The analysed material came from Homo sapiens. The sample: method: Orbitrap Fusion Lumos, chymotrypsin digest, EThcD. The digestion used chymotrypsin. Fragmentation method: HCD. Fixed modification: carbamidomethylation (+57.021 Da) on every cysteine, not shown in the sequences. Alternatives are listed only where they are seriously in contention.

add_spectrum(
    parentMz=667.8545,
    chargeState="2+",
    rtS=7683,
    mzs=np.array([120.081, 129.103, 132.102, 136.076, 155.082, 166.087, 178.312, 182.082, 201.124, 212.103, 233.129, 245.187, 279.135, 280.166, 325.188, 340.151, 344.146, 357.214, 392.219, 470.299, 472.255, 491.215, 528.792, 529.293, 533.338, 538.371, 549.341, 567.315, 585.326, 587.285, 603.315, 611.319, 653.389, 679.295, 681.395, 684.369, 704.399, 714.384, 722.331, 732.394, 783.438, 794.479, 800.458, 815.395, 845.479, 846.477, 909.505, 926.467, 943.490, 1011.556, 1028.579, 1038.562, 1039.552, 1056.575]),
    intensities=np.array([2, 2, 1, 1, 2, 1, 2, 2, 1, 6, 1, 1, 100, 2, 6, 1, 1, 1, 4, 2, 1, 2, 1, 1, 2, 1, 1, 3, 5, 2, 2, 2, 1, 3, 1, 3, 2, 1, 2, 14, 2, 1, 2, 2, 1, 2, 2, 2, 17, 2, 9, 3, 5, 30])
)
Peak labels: 120.081 -> imm. F; 136.076 -> imm. Y; 182.082 -> y1; 212.103 -> PN internal; 279.135 -> y2; 325.188 -> PNL internal; 344.146 -> DLD internal; 357.214 -> b3; 392.219 -> y3; 470.299 -> b4; 472.255 -> FPNL internal; 491.215 -> DLDF internal; 528.792 -> b9++; 529.293 -> b9++ isotope; 567.315 -> b5-H2O; 585.326 -> b5; 603.315 -> y5; 704.399 -> a6; 714.384 -> b6-H2O; 732.394 -> b6; 926.467 -> b8-NH3; 943.490 -> b8; 1028.579 -> a9; 1038.562 -> b9-H2O; 1039.552 -> b9-NH3; 1056.575 -> b9
Candidate: KLDLDFPNLPY, 0.99
Mods: none
Error: +2.0 ppm
Intensity explained: 83%
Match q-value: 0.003
From protein: Glutathione S-transferase Mu 3 (GSTM3, P21266)
Protein positions: 56-66
Taxon: Homo sapiens
Residues the ladder does not order: K1-D3, P7-N8